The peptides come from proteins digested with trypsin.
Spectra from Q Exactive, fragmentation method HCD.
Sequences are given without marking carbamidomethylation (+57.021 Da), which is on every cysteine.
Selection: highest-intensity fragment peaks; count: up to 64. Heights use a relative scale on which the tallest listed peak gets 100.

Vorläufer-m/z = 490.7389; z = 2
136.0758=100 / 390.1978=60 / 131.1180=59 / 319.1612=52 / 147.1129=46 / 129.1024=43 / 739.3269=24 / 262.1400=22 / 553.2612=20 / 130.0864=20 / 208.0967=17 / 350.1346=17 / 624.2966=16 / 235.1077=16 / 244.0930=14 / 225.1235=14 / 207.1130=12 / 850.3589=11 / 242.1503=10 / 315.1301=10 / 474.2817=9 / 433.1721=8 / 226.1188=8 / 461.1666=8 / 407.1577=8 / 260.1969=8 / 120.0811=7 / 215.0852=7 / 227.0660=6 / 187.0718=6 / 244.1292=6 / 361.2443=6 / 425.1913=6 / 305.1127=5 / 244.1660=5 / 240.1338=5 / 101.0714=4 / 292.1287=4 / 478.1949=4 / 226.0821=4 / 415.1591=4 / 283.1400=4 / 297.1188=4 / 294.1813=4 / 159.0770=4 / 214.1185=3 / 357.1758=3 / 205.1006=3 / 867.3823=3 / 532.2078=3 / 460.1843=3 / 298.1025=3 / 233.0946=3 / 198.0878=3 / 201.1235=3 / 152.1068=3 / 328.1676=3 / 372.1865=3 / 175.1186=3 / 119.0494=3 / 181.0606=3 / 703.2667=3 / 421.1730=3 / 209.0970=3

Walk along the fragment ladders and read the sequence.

The precursor sits at m/z 490.7389 with charge 2+, so the neutral mass is 979.463 Da.

Here is the y series, read from the C-terminus and starting from water plus a proton (19.018):
y1 147.1129: +128.0951 = K
y2 262.1400: +115.0271 = D
y3 319.1612: +57.0212 = G
y4 390.1978: +71.0366 = A
y5 553.2612: +163.0634 = Y
y6 624.2966: +71.0354 = A
y7 739.3269: +115.0303 = D
y8 867.3823: +128.0554 = Q
Remaining mass between the last y ion and MH+: 113.09 = L/I

b ladder from the N-terminus, baseline proton = 1.007:
b2 242.1503: +241.1430 = tentatively L/I + Q, order unknown
b3 357.1758: +115.0255 = D

The sequence assigned to this spectrum is LQDAYAGDK, and its computed mass is 979.461 Da. The mass differences alone cannot distinguish L from I.

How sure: confident, 99%
Peak labels:
- imm Q, 101.07
- y1-H2O, 129.10
- y1-NH3, 130.09
- imm Y, 136.08
- y1, 147.11
- int. DA-CO, 159.08
- int. DA, 187.07
- int. AY-CO, 207.11
- b2-NH3, 225.12
- int. AY, 235.11
- b2, 242.15
- int. QD, 244.09
- y2-H2O, 244.13
- y2, 262.14
- int. YAG, 292.13
- int. QDA, 315.13
- y3, 319.16
- int. DAY, 350.13
- b3, 357.18
- y4-H2O, 372.19
- y4, 390.20
- int. YAGD, 407.16
- int. DAYA, 421.17
- y8-H2O++, 425.19
- int. QDAY, 478.19
- y5, 553.26
- y6, 624.30
- y7, 739.33
- y8-NH3, 850.36
- y8, 867.38